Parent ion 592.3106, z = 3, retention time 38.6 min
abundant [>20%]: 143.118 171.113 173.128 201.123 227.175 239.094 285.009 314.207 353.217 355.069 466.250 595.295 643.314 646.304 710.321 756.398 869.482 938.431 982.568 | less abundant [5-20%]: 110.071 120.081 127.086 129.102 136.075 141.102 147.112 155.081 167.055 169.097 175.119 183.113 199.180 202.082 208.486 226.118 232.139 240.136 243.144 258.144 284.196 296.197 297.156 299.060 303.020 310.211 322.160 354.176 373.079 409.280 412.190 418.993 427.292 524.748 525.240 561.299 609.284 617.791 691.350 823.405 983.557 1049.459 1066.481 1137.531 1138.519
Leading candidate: GIISIGPAQDLDEPHGR
Match confidence: 0.99
Calculated monoisotopic mass: 1773.9010 Da
Precursor error: +5.1 ppm
Matched intensity: 40%
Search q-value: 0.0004
Termini: one end was not made by the enzyme
Order not fixed by the main ion series: G1-I2, S4-I5, P14-H15
Annotation:
y1	175.119
y2	232.139
y4	466.250
y5	595.295
y6	710.321
y7	823.405
y8	938.431
y9	1066.481
y10	1137.531
y11(2+)	617.791
y12(2+)	646.304
b2	171.113
b3	284.196
y9-NH3	1049.459
y9-H2O(2+)	524.748
y9-NH3(2+)	525.240
y11-NH3(2+)	609.284
b4-H2O	353.217
a2	143.118
internal-GPA	226.118
internal-SIG-H2O	240.136
internal-SIG	258.144
internal-IIS-H2O	296.197
internal-PAQ	297.156
internal-IIS	314.207
internal-GPAQ	354.176
internal-IISI	427.292
Imm-H	110.071

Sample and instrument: Digestion: trypsin. MS/MS on Q Exactive, fragmentation by HCD.